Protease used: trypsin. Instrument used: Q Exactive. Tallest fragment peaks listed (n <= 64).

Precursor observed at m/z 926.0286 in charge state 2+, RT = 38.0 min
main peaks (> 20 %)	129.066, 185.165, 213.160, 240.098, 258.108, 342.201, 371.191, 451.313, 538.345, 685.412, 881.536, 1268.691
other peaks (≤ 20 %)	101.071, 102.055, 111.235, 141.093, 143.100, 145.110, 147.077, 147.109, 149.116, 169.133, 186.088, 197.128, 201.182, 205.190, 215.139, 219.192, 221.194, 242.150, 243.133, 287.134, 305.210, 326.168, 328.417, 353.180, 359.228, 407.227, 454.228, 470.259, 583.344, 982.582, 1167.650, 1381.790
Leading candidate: VLEQLTGQTPVFSK[+304.2054]
Estimated probability: 99%
Next best: none in contention
Formula: C77[13C]7H139N20[15N]O25 | Monoisotopic mass: 1850.0456 Da | Precursor error: -1.6 ppm | Share of listed intensity explained: 83%
Peaks accounted for: 101.071 = immonium Q, 102.055 = immonium E, 169.133 = int(PV-CO), 185.165 = a2, 186.088 = int(GQ), 197.128 = int(PV), 213.160 = b2, 215.139 = int(LT), 240.098 = int(EQ-H2O), 242.150 = int(QL), 243.133 = int(LE), 258.108 = int(EQ), 287.134 = int(TGQ), 305.210 = intact tag, 342.201 = b3, 353.180 = int(LEQ-H2O), 371.191 = int(LEQ), 451.313 = y1, 470.259 = b4, 538.345 = y2, 583.344 = b5, 685.412 = y3, 881.536 = y5, 982.582 = y6, 1167.650 = y8, 1268.691 = y9, 1381.790 = y10